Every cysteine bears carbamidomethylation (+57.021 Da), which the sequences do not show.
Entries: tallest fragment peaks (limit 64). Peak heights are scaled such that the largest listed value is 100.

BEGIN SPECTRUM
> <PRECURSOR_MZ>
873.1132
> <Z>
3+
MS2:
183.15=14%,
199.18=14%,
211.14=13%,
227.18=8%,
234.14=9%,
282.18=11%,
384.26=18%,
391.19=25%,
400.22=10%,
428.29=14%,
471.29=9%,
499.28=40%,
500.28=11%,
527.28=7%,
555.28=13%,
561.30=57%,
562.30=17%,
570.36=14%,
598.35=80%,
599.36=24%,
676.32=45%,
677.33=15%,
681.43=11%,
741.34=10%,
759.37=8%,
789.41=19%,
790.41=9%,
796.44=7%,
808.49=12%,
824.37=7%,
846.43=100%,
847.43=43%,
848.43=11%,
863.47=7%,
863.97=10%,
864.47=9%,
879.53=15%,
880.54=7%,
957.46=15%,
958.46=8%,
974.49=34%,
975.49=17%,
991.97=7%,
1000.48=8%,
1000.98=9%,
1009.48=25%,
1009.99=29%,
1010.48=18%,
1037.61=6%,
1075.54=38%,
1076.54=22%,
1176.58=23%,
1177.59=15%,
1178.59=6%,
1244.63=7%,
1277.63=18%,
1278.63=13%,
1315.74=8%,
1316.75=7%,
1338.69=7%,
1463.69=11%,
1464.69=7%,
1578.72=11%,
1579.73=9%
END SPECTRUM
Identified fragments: no assignments
Match: unassigned

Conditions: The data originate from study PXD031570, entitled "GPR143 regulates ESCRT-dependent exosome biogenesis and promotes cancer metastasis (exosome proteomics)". The sample originates from Homo sapiens. Experimental condition: strain: MCF7; material: exosomes. Instrument for these spectra: Q Exactive. MS2 resolution: low (0.5 m/z tolerance).